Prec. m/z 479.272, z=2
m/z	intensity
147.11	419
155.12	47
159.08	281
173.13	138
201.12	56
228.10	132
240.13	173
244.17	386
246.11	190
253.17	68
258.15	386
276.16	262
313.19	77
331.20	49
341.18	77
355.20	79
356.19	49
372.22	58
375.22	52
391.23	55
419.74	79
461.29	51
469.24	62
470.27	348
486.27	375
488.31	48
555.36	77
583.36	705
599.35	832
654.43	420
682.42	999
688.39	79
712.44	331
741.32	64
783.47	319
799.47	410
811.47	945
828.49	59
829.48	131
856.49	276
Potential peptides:
1. TGSLLNQPK	secure
Modified residues: none
Share of listed intensity explained: 50%
Residues the ladder does not order: none
What each peak is:
ion	m/z
y1	147.11
b2	159.08
internal SL-28	173.13
internal SL	201.12
b3-18	228.10
internal GSL-18	240.13
y2	244.17
b3	246.11
internal GSL	258.15
b4-18	341.18
y3-17	355.20
internal LNQ	356.19
y3	372.22
y7-18^2+	391.23
y8-18^2+	419.74
y4-17	469.24
y4	486.27
y5	599.35
y6	712.44
y7	799.47
y8	856.49
Probable second peptide in the scan: LRAELVEK, 2+, precursor 479.29. Ions: y2 276.16, y3 375.22, b4 470.27, y4 488.31, b5 583.36, b6 682.42, y6 688.39, b7 811.47

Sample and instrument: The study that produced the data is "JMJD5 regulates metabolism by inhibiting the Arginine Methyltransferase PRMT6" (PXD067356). The study's record names Homo sapiens and Mus musculus. Experimental condition: genotype: JMJD5 catalytically dead mutant. The protein sample was treated with trypsin for digestion. Run on Orbitrap Fusion Lumos, fragmented with HCD.